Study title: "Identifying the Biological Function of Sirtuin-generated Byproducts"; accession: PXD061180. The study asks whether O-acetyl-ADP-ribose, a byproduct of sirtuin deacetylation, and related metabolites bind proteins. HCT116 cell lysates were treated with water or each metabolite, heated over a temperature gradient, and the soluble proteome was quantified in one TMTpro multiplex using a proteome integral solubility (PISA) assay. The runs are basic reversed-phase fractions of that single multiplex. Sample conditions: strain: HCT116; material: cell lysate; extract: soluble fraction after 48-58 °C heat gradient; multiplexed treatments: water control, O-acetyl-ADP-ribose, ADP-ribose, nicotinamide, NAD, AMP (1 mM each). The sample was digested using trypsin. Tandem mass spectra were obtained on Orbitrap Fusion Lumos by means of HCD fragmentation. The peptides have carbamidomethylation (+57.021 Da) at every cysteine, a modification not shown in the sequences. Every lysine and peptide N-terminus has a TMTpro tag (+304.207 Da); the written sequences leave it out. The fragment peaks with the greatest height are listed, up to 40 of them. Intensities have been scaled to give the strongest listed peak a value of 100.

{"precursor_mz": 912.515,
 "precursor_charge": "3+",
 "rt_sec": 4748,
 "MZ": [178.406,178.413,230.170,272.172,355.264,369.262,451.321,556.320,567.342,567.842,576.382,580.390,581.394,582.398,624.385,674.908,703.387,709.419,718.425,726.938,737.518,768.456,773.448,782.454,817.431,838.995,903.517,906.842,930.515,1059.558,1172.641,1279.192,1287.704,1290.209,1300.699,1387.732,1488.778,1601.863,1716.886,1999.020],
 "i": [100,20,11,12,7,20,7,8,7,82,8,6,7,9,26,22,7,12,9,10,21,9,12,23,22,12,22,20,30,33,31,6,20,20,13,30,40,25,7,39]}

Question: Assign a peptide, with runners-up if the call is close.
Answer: KPANDITSQLEINFGNLPR (0.99)

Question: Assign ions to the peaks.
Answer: {"y2": 272.17, "b1++": 369.26, "y5": 556.32, "b5++": 567.84, "b6++": 624.39, "b7++": 674.91, "y6": 703.39, "b8-H2O++": 709.42, "b8++": 718.43, "b1": 737.52, "b9-H2O++": 773.45, "b9++": 782.45, "y7": 817.43, "b10++": 839.00, "b11++": 903.52, "parent-NH3+++": 906.84, "y8": 930.52, "y9": 1059.56, "y10": 1172.64, "y11": 1300.70, "y12": 1387.73, "y13": 1488.78, "y14": 1601.86, "y15": 1716.89, "y18": 1999.02}

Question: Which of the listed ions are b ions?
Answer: b1, b5, b6, b7, b8, b9, b10 and b11.